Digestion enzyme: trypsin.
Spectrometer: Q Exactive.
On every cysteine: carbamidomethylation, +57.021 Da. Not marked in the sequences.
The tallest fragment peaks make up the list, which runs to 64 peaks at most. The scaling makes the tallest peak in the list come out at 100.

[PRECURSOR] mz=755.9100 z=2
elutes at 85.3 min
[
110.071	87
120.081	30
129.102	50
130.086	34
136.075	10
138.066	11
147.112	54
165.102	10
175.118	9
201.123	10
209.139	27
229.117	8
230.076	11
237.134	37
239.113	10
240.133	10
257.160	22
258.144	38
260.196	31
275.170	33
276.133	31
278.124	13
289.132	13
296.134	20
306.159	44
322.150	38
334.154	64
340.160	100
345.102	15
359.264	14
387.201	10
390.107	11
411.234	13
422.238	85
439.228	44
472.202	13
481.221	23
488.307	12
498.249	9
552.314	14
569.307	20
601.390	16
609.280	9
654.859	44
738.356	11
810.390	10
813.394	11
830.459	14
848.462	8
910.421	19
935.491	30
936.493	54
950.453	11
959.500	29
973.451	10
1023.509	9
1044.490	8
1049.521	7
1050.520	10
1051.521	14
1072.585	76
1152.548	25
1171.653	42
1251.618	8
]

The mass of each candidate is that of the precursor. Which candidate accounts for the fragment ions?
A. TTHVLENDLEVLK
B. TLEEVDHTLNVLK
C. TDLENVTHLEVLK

Choice A (TTHVLENDLEVLK). b and y ion matches: 17 for A, 5 for B and 9 for C.

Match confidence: firm
Assignments:
110.07,imm. H
129.10,y(1)-H2O
130.09,y(1)-NH3
147.11,y(1)
201.12,internal DL-CO
209.14,internal HV-CO
229.12,internal DL
237.13,internal HV
239.11,internal TH
260.20,y(2)
322.15,b(3)-H2O
340.16,b(3)
359.26,y(3)
411.23,a(4)
439.23,b(4)
472.20,internal LEND
488.31,y(4)
552.31,b(5)
601.39,y(5)
654.86,y(11)++
830.46,y(7)
910.42,b(8)
959.50,y(8)
1023.51,b(9)
1072.59,y(9)
1152.55,b(10)
1171.65,y(10)
1251.62,b(11)
Likely also present: GGDDLDPNYVLSSR/2 at m/z 754.35, with y(1) 175.12, b(3) 230.08, b(4) 345.10, y(8) 935.49, y(9) 1050.52